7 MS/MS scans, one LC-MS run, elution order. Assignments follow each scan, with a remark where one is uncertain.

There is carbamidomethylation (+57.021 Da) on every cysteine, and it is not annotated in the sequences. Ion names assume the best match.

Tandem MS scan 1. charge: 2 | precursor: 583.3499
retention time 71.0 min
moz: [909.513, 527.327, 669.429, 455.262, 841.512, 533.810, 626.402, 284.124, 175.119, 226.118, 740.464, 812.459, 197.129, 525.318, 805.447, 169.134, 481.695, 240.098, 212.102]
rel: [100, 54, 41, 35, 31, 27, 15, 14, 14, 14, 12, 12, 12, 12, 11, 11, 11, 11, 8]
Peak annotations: a2 169.134; b2 197.129; internal-PGG 212.102; internal-APG 226.118; y11^2 533.810; y7 669.429; y8 740.464; y9 841.512
Peptide call: VPQTAPGGVVLK (prob. 90%)
Bond coverage: 5 of 11

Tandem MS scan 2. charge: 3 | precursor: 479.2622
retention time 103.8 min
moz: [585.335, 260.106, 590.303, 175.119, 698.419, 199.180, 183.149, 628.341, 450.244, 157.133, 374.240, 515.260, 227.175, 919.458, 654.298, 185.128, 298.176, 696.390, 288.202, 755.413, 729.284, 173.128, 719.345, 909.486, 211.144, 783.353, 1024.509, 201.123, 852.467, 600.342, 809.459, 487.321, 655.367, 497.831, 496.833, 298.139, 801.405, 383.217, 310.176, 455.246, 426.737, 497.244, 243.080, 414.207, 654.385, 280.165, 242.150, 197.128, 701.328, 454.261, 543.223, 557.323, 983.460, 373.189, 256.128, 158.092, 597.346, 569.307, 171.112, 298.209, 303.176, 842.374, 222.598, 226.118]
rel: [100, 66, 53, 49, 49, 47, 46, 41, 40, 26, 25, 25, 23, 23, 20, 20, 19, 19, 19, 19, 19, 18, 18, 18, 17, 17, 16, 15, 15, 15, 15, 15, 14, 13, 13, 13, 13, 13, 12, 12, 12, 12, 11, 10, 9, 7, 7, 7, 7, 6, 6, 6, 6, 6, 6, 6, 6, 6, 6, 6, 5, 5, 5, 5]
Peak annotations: y1-NH3 158.092; y1 175.119; y2 303.176; y3 450.244; y5-CH4SO 590.303; y5 654.298; y6-CH4SO 719.345; y8-CH4SO 919.458; y8 983.460
Peptide call: IKPISLEGM(+15.99)FQR as its M+1 isotope (prob. 35%) / LQGEVKTGLMFGR (prob. 15%)
Different peptides fit this precursor.

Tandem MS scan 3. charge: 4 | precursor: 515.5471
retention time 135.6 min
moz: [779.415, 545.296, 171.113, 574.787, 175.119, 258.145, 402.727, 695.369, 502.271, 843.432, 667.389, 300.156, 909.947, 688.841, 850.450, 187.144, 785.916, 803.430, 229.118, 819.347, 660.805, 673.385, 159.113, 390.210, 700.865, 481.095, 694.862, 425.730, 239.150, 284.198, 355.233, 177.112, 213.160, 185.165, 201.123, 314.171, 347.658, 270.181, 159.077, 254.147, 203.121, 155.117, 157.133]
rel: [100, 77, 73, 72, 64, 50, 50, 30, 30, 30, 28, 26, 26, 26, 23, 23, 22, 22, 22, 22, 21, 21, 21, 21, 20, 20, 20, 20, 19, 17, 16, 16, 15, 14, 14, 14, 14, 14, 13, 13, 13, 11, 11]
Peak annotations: no ion series assigned
Peptide call: no peptide assigned

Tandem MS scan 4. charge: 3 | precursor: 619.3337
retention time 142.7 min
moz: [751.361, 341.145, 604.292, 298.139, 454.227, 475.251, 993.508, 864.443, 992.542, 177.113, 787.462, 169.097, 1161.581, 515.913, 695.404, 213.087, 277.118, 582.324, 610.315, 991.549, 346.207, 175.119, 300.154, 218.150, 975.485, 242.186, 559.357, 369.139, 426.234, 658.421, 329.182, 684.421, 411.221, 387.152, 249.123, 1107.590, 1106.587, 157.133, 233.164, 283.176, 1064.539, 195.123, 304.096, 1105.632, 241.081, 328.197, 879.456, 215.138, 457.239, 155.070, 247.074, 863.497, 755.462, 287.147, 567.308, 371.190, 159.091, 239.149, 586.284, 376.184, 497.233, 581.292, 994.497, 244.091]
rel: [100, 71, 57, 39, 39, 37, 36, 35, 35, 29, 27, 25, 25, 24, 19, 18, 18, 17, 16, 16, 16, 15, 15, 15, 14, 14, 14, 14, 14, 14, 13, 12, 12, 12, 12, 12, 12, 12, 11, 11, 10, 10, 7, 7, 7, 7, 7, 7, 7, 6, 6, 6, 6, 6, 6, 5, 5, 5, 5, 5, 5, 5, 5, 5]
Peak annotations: no ion series assigned
Peptide call: unknown

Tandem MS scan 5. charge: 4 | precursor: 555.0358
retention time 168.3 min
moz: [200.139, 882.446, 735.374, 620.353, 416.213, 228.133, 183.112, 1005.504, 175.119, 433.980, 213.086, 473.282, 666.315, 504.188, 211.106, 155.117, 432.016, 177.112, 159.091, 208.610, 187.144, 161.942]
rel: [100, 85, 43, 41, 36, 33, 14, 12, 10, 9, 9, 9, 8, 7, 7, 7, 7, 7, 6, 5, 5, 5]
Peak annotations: no ion series assigned
Peptide call: not identified

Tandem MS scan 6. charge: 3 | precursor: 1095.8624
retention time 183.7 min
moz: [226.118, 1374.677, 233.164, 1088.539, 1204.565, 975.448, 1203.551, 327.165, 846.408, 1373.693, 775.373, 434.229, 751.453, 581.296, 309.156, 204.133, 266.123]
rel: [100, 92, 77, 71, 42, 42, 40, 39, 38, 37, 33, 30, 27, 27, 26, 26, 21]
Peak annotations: no ion series assigned
Peptide call: unknown
A peptide near this m/z would explain some peaks: LFPQTATGFQLQSSEFEGLDLEAGHFTEGK (3+), giving y2 204.133; y5 581.296; y7 775.373; y8 846.408; y9 975.448; y10 1088.539

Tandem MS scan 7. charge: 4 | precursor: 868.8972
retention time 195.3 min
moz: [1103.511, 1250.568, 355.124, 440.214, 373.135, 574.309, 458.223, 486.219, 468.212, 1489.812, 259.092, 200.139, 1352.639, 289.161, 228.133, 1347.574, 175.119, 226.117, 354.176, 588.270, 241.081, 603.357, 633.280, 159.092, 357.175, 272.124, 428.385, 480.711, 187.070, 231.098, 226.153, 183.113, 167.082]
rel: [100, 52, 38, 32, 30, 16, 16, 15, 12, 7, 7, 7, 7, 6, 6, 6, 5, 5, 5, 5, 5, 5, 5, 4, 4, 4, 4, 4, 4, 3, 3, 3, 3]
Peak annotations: no ion series assigned
Peptide call: unidentified
A peptide near this m/z would explain some peaks: EENIFPMWDWVGGR (2+), giving y1 175.119; b2 259.092; y3 289.161; b3 373.135; b4 486.219; y5 574.309; y9 1103.511

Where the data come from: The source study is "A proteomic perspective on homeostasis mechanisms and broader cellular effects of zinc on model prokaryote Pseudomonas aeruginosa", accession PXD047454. The sample is from Pseudomonas aeruginosa PAO1. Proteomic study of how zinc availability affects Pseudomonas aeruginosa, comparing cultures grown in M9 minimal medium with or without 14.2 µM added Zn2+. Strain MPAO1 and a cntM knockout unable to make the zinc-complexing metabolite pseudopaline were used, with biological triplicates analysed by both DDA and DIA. Sample conditions: material: cells; medium: M9 minimal medium; time: 16 h (mid-log phase). Proteins were subjected to digestion with trypsin. Mass spectrometer used: Q Exactive.